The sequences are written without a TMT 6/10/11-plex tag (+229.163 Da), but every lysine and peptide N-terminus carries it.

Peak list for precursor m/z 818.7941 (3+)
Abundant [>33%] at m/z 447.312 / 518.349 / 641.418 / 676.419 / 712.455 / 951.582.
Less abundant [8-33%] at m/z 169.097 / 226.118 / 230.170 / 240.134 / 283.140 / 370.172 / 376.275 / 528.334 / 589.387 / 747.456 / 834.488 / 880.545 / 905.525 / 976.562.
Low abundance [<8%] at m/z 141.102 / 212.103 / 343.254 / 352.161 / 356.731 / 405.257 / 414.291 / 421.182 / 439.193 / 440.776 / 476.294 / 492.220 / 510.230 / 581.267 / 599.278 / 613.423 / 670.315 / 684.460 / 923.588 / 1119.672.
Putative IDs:
1. IANLAPAAPAGGSSAAASASAAAK	very strong
Mods: only the fixed ones; Explained intensity: 89%; Cleavages seen: 17 of 23; Precursor neutral mass: 2453.360 Da; Residues the ladder does not order: P6-A7, P9-A10, G11-A15
Assigned peaks: 141.102 (internal-AP-CO); 169.097 (internal-AP); 226.118 (internal-PAG); 230.170 (cleaved tag); 240.134 (internal-APA); 283.140 (internal-PAGG); 343.254 (b1); 370.172 (internal-PAGGS); 376.275 (y1); 414.291 (b2); 447.312 (y2); 518.349 (y3); 528.334 (b3); 589.387 (y4); 613.423 (a4); 641.418 (b4); 676.419 (y5); 684.460 (a5); 712.455 (b5); 747.456 (y6); 834.488 (y7); 880.545 (b7); 905.525 (y8); 923.588 (a8); 951.582 (b8); 976.562 (y9); 1119.672 (b10)

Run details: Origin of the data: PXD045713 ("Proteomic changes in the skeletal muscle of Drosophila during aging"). The sample was prepared from Drosophila melanogaster. Sample conditions: run type: fraction series; strain: w1118; material: thorax (skeletal muscle), male; mixed conditions: age 1 week and 8 weeks; fraction: 2. Digestion was done with trypsin. Instrument: Orbitrap Fusion, HCD.